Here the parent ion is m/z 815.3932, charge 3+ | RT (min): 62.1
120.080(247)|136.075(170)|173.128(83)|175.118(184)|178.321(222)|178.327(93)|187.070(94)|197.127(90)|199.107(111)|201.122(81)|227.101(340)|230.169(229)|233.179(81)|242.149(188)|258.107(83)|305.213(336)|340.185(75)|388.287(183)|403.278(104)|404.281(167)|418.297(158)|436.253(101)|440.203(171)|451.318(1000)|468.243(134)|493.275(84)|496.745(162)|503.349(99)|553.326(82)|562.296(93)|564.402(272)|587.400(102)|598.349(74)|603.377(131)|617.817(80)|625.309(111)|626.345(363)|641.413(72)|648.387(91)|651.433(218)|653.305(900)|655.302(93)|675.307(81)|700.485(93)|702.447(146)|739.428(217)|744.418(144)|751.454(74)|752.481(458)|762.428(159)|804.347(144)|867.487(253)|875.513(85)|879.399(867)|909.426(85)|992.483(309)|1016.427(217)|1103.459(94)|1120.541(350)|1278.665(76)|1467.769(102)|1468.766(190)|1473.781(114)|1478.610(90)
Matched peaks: y1 175.118, y5 675.307, y6 804.347, y8 1016.427, y9 1103.459, y12 1478.610, b3 626.345, b4 739.428, b5 867.487, a3 598.349, Imm-F 120.080, Imm-Y 136.075, tag ion 305.213
Best match: [+304.2071]-SSFLQVFNNSPDESSYYR [secure]
Chemical formula: C103[13C]7H159N25[15N]2O36 | Theoretical neutral mass: 2443.1617 Da | Explained intensity: 20% | Cleavages seen: 9 of 17 | Source protein: Protein transport protein Sec23A (SEC23A, Q15436) | Taxon: Homo sapiens | Measured neutral mass: 2443.158 Da

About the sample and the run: The sample material stems from Homo sapiens. Experimental condition: strain: SK-N-BE(2)C; material: cells; medium: DMEM with 10% fetal bovine serum; mixed conditions: Regorafenib vs DMSO vehicle, DHODH shRNA knockdown vs LacZ control; fraction: fraction 7. The protein sample was treated with trypsin for digestion. Acquisition details: instrument Orbitrap Fusion Lumos, fragmentation HCD.